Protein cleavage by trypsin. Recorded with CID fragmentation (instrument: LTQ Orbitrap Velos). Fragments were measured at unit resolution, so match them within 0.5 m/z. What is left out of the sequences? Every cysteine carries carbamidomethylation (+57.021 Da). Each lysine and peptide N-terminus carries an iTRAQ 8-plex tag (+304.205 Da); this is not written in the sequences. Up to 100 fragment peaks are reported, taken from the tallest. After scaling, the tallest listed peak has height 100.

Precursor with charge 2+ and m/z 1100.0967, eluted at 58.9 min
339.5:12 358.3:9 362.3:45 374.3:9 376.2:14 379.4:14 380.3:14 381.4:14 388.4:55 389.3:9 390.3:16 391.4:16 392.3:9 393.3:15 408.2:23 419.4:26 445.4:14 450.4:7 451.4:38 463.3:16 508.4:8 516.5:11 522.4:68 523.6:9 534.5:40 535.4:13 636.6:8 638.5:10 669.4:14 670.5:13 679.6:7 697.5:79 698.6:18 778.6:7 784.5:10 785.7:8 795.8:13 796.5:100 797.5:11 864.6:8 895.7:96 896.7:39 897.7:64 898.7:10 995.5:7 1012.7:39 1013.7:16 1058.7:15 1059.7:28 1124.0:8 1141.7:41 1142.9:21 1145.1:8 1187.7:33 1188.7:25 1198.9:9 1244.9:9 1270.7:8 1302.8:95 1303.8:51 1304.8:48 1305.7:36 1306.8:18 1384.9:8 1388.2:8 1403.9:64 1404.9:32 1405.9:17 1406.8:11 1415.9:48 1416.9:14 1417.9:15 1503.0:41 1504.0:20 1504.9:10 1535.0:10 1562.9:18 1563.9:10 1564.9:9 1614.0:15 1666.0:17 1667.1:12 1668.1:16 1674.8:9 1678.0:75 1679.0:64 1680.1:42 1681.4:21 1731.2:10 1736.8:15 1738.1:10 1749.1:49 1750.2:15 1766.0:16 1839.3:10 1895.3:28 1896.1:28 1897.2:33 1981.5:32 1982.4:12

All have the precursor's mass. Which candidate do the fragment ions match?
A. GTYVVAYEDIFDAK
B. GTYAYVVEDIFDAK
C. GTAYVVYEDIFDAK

Choice C (GTAYVVYEDIFDAK). Counting the matched b and y ions gives 18 for A, 19 for B and 24 for C.

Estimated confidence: 0.99
Ions assigned: b_1 (362.3), b_2-H2O (445.4), y_1 (451.4), b_2 (463.3), b_3-H2O (516.5), y_2 (522.4), y_2 isotope (523.6), b_3 (534.5), b_3 isotope (535.4), b_4-H2O (679.6), b_4 (697.5), b_4 isotope (698.6), b_5-H2O (778.6), y_4 (784.5), b_5 (796.5), b_5 isotope (797.5), b_6 (895.7), b_6 isotope (896.7), y_5 (897.7), y_5 isotope (898.7), y_6 (1012.7), y_6 isotope (1013.7), b_7 (1058.7), y_7 (1141.7), b_8 (1187.7), b_8 isotope (1188.7), b_9 (1302.8), b_9 isotope (1303.8), y_8 (1304.8), y_8 isotope (1305.7), y_9 (1403.9), y_9 isotope (1404.9), b_10 (1415.9), b_10 isotope (1416.9), y_10 (1503.0), y_10 isotope (1504.0), b_11 (1562.9), b_11 isotope (1563.9), y_11 (1666.0), y_11 isotope (1667.1), b_12 (1678.0), b_12 isotope (1679.0), b_13 (1749.1), b_13 isotope (1750.2)